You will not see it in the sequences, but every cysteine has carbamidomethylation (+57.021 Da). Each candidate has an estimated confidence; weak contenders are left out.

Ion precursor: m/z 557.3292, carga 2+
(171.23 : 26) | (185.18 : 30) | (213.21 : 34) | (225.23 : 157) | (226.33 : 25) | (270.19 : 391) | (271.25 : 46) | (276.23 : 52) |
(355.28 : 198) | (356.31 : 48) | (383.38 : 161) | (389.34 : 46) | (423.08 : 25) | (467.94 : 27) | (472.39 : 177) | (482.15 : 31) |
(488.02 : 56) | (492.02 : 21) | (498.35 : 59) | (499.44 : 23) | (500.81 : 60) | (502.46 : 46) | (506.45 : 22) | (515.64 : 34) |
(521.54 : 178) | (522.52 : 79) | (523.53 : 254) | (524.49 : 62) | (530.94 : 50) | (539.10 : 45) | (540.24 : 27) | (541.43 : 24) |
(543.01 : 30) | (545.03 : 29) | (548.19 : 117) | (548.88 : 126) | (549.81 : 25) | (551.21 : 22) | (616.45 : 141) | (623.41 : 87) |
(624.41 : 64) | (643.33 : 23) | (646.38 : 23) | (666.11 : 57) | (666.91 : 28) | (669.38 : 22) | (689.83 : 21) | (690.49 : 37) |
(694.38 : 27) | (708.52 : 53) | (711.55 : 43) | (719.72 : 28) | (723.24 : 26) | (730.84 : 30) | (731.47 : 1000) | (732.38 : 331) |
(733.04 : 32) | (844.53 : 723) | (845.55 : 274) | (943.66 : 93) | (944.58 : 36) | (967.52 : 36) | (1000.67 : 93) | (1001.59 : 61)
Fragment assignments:
ion	m/z
y2 +EK	276.23
y3 +L	389.34
y4 +L	502.46
y5 +N	616.45
y6 +N(+0.98)	731.47
y7 +I	844.53
y8 +V	943.66
y8^2+	472.39
y9 +G	1000.67
y9^2+	500.81
b2 +IG	171.23
b3 +V	270.19
b4 +I	383.38
b5 +N(+0.98)	498.35
b9	967.52
b7-NH3	708.52
a4	355.28
p-H2O^2+	548.19
b5 isotope	499.44
y6 isotope	732.38
y7 isotope	845.55
y8 isotope	944.58
y9 isotope	1001.59
Hits:
#1 IGVIN(+0.98)NLLEK (99%)
Modifications: deamidation on N5 | Formula: C50H88N12O16 | Mass error: -0.2 ppm | Intensity explained: 67% | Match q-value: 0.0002 | Protein match: Phosphoglycerate kinase (pgk, A0ABT5URA6) | Protein positions: 204-213 | Taxon: Eubacterium limosum | Order not fixed by the main ion series: none

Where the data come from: Species: Eubacterium limosum. The proteins had been digested by trypsin. Measured on Orbitrap Fusion. MS2 resolution: low (0.5 m/z tolerance).